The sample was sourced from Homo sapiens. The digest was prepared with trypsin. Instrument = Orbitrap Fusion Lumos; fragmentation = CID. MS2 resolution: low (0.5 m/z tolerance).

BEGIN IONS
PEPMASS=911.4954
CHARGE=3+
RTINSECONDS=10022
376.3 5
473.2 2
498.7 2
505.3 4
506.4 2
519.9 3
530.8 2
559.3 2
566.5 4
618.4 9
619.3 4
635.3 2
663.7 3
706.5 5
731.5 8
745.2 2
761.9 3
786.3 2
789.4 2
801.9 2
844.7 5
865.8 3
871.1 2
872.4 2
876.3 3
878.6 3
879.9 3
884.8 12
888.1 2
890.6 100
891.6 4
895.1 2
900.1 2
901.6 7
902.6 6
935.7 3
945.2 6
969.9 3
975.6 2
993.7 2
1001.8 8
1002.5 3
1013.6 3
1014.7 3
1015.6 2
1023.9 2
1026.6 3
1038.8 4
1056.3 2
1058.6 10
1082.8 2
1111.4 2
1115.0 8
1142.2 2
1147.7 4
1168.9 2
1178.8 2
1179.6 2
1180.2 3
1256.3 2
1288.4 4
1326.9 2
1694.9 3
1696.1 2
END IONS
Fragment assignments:
* 376.3 = y1
* 505.3 = y2
* 519.9 = y7++
* 559.3 = b3
* 618.4 = y3
* 619.3 = y3 13C
* 663.7 = y10++
* 706.5 = b4
* 731.5 = y4
* 745.2 = y11++
* 844.7 = y5
* 865.8 = y14++
* 884.8 = y6-NH3
* 890.6 = b6
* 891.6 = b6 13C
* 901.6 = y6
* 945.2 = b16++
* 1001.8 = b17++
* 1038.8 = y7
* 1115.0 = b19++
* 1694.9 = b14
* 1696.1 = b14 13C
Top candidate: [TMT6plex]-SNQM[Oxidation]PSLGALYSAEHGLLLEK[TMT6plex] (99%)
Modifications: a TMT 6/10/11-plex tag on the N-terminus, oxidation on M4 and a TMT 6/10/11-plex tag on K21 | Elemental formula: C115[13C]8H200N28[15N]2O37S | Precursor mass error: +0.8 ppm | Share of listed intensity explained: 64% | Backbone bonds with an ion: 13 of 20 | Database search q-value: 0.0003 | Protein match: DNA polymerase epsilon catalytic subunit A (POLE, Q07864) | Taxon: Homo sapiens | Neutral mass: 2731.464 Da